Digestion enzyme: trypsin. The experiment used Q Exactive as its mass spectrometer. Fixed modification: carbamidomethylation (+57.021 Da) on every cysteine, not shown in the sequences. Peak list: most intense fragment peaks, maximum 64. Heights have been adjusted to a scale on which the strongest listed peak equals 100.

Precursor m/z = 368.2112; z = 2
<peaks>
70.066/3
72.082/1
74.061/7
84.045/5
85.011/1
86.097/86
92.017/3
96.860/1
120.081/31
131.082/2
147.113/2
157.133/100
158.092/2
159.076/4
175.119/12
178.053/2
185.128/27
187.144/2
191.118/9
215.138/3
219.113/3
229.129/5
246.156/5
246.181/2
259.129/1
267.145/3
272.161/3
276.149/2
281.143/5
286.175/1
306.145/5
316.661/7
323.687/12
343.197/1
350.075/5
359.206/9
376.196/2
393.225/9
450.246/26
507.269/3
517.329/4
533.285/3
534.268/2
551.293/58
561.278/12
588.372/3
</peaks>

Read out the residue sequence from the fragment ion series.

The precursor, m/z 368.2112 with charge state 2+, has neutral mass 734.408 Da.

y ladder as read from the C-terminus, with water plus a proton (19.018) as the base:
y1 175.119: +156.101 = R
y2 246.156: +71.037 = A
y3 393.225: +147.069 = F
y4 450.246: +57.021 = G
y5 551.293: +101.047 = T
Spacing between the final y ion and MH+: 184.12 = tentatively A + L/I, order unknown

b ions read from the N-terminal end; the starting point is a proton (1.007):
b2 185.128: +184.121 = tentatively A + L/I, order unknown
b3 286.175: +101.047 = T
b4 343.197: +57.022 = G
MH+ less water exceeds the last b ion by 374.21, corresponding to an unread stretch

These steps get as far as [gap 184.121]TGFAR, leaving the gaps open.

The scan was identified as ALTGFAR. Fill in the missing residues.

184.121: AL, 184.121 by calculation
The whole peptide comes to 734.408 Da, against 734.408 measured.

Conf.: confident, 99%
Fragment assignments: 74.061 = T immonium | 86.097 = L/I immonium | 120.081 = F immonium | 131.082 = int. TG-CO | 157.133 = a(2) | 158.092 = y(1)-NH3 | 159.076 = int. TG | 175.119 = y(1) | 185.128 = b(2) | 187.144 = int. LT-CO | 191.118 = int. FA-CO | 215.138 = int. LT | 219.113 = int. FA | 229.129 = y(2)-NH3 | 246.156 = y(2) | 267.145 = y(5)-H2O²⁺ | 272.161 = int. LTG | 276.149 = y(5)²⁺ | 286.175 = b(3) | 306.145 = int. TGF | 323.687 = y(6)-H2O²⁺ | 343.197 = b(4) | 359.206 = precursor-H2O²⁺ | 376.196 = y(3)-NH3 | 393.225 = y(3) | 450.246 = y(4) | 533.285 = y(5)-H2O | 534.268 = y(5)-NH3 | 551.293 = y(5)